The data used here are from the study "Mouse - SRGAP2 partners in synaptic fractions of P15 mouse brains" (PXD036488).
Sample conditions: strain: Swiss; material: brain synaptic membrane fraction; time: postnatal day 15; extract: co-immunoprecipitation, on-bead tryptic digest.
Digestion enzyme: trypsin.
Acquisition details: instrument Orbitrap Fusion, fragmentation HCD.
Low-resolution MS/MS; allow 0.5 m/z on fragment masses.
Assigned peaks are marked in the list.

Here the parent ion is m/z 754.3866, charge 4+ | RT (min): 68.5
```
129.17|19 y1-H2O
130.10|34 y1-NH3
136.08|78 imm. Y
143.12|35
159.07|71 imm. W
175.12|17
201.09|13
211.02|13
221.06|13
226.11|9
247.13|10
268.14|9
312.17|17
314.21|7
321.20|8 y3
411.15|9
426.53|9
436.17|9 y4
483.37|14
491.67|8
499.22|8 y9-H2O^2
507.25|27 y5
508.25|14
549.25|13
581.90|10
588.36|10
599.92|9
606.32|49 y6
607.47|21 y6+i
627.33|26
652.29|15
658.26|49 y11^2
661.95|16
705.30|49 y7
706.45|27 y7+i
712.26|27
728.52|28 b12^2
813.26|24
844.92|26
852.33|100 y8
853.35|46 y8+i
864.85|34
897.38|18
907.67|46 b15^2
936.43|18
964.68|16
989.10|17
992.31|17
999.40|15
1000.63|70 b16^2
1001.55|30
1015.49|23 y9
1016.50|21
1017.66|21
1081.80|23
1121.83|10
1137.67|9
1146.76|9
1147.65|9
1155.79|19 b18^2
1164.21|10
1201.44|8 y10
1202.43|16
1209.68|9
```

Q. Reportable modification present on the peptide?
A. The answer is no.

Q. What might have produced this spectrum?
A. IRKPNDIETFKIEDNWYFVVADSSK (confidence 99%)

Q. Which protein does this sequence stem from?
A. Leucine-rich glioma-inactivated protein 1 (Lgi1, Q9JIA1), residues 329 to 353.

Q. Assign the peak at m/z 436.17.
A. The annotation at m/z 436.17 is y4, which stands for the last 4 residues (DSSK), charge 1+.